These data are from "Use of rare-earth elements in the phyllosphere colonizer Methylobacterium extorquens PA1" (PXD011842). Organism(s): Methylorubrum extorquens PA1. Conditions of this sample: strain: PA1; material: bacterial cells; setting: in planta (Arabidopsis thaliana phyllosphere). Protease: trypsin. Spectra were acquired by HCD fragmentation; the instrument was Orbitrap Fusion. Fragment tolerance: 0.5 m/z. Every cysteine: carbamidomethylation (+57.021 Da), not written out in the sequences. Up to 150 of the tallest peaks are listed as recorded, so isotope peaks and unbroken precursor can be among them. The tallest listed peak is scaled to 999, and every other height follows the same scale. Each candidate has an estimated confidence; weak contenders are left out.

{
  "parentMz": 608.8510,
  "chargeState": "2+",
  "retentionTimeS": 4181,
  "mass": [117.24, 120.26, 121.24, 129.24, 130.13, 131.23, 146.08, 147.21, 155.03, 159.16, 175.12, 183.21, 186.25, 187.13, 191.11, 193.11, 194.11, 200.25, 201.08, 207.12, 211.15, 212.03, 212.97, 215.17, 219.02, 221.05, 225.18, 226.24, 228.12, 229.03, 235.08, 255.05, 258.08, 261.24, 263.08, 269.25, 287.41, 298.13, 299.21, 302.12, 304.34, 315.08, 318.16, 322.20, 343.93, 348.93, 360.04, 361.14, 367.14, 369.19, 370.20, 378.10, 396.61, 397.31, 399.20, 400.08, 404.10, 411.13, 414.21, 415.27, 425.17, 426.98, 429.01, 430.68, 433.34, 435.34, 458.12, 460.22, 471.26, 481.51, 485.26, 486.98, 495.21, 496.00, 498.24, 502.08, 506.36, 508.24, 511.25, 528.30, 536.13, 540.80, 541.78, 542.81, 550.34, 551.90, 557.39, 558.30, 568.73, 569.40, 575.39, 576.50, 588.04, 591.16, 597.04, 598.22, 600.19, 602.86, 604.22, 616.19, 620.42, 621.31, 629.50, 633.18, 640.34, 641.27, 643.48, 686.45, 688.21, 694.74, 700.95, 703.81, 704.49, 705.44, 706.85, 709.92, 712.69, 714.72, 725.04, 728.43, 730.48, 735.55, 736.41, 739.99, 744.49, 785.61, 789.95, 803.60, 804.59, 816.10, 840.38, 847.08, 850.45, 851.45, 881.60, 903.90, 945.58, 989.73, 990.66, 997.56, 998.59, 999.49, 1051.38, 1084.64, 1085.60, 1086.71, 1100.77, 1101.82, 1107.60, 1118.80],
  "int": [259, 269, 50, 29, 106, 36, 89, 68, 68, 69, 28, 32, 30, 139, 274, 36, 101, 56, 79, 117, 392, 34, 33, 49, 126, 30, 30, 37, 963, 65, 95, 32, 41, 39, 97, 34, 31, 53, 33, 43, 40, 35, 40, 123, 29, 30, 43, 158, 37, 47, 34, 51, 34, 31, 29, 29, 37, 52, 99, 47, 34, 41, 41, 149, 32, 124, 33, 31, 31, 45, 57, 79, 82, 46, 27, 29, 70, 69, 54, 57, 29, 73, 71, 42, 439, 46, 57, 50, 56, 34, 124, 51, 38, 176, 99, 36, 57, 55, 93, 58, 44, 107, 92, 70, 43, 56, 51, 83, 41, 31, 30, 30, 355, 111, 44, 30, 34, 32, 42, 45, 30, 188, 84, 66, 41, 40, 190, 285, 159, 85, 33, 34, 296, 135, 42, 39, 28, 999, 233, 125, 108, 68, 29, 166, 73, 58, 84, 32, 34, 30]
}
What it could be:
* VQWVETLTLK (99%)
Modifications: none
Molecular formula: C57H93N13O16
Precursor error: +0.9 ppm
Backbone bonds with an ion: 5 of 9
Measured neutral mass: 1215.687 Da
Residues the ladder does not order: V1-Q2, T6-L7, T8-K10
Fragment ions:
- 130.13: y1-NH3
- 159.16: immonium W
- 200.25: a2
- 211.15: b2-NH3
- 228.12: b2
- 361.14: y3
- 397.31: b3-NH3
- 414.21: b3
- 495.21: b4-H2O
- 550.34: y9-H2O(2+)
- 557.39: y5-H2O
- 575.39: y5
- 576.50: y5 isotope
- 686.45: y6-H2O
- 704.49: y6
- 705.44: y6 isotope
- 803.60: y7
- 804.59: y7 isotope
- 989.73: y8
- 990.66: y8 isotope